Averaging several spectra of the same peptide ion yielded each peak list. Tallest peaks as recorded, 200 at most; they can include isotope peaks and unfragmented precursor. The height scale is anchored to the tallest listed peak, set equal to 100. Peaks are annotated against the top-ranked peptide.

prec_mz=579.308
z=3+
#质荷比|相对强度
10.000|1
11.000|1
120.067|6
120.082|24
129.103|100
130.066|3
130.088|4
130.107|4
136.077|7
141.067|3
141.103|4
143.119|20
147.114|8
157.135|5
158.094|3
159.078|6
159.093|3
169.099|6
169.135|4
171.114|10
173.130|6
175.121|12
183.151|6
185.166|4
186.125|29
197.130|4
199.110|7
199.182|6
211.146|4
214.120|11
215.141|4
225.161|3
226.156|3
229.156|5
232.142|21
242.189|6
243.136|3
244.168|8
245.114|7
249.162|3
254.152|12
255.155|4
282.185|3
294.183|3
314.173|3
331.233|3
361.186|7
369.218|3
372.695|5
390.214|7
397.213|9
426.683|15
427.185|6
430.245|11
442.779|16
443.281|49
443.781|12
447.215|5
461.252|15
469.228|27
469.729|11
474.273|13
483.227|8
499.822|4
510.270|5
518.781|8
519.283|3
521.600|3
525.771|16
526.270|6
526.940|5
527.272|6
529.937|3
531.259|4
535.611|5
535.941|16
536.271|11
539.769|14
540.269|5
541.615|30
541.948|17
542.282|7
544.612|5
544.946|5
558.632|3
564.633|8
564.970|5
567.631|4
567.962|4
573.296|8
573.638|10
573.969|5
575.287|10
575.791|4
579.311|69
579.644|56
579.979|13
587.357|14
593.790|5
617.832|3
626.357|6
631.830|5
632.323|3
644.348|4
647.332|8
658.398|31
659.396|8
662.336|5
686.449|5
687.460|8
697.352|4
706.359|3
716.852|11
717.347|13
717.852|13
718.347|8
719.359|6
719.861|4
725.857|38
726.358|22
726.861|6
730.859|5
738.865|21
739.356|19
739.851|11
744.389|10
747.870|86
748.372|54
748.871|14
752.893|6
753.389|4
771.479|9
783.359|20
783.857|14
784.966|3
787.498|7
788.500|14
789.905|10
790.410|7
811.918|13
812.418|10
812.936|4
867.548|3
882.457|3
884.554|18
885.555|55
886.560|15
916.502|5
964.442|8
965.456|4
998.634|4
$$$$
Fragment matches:
ion	m/z
y1 +R	175.121
y2 +G	232.142
y3 +E	361.186
y4 +L	474.273
y5 +L	587.357
y5++	294.183
y6 +A	658.398
y7 +L	771.479
y8 +L	884.554
y8++	442.779
y9 +N	998.634
y9++	499.822
y12++ +TGE[+37.9559]	662.336
y14++ +GN	747.870
y15++ +K	811.918
y15+++	541.615
b2 +LK	242.189
b8++	426.683
b9 +L	965.456
b9++	483.227
b10++ +L	539.769
b11++ +A	575.287
b12++ +L	631.830
b14++ +LE	752.893
y1-NH3	158.094
y8-NH3	867.548
y14-H2O++	738.865
y14-NH3++	739.356
b2-NH3	225.161
b3-NH3	282.185
b3-H2O++	141.103
b10-NH3++	531.259
b14-NH3++	744.389
p-H2O+++	573.296
p-NH3+++	573.638
p+++	579.311
b8++ iso1	427.185
b10++ iso1	540.269
y15+++ iso1	541.948
y15+++ iso2	542.282
p-NH3+++ iso1	573.969
b11++ iso1	575.791
p+++ iso1	579.644
p+++ iso2	579.979
b12++ iso1	632.323
y6 iso1	659.396
y14-NH3++ iso1	739.851
y14++ iso1	748.372
y14++ iso2	748.871
b14++ iso1	753.389
y15++ iso1	812.418
What it could be:
#1 LKGNTGENLLALLEGR with a potassium ion in place of a proton (+37.956 Da); the site is not settled 99%
From protein: Small ribosomal subunit protein uS4 (rpsD, P0A7V8); Protein positions: 82-97

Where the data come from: Species of origin: Escherichia coli. Tandem mass spectra were obtained by HCD.